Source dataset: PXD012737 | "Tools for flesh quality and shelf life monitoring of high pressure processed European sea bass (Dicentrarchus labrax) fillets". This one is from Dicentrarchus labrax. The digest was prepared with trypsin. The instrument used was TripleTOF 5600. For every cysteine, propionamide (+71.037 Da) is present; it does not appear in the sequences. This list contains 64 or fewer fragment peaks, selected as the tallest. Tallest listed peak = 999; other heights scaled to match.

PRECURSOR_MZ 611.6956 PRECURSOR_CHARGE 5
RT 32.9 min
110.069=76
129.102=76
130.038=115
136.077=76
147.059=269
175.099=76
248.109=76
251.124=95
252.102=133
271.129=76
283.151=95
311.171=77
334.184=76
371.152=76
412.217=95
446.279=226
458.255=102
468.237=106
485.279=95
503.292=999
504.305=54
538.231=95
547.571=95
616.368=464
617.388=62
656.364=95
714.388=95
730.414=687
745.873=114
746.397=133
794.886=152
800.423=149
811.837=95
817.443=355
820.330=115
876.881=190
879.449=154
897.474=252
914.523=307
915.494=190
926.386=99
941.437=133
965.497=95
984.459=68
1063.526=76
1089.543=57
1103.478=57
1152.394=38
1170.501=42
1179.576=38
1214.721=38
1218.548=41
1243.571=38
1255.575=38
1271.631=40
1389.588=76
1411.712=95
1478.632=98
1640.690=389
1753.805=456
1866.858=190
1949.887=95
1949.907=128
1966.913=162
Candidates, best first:
  HNHGFM[Oxidation]WNEHLGYILTCPSNLGTGLR | good
Modifications: oxidation on M6
Elemental formula: C135H200N40O38S2
Monoisotopic mass: 3053.4389 Da
Intensity explained: 48%
Precursor neutral mass: 3053.442 Da
Peak labels: imm. H at 110.069 | imm. Y at 136.077 | b(3)-H2O at 371.152 | internal PSNL at 412.217 | y(4) at 446.279 | y(5)-H2O at 485.279 | y(5) at 503.292 | y(6) at 616.368 | y(7) at 730.414 | y(8)-NH3 at 800.423 | b(13)-NH3^2 at 811.837 | y(8) at 817.443 | b(14)^2 at 876.881 | y(9)-NH3 at 897.474 | y(9) at 914.523 | b(7) at 926.386 | b(16)-NH3 at 1949.887 | b(16) at 1966.913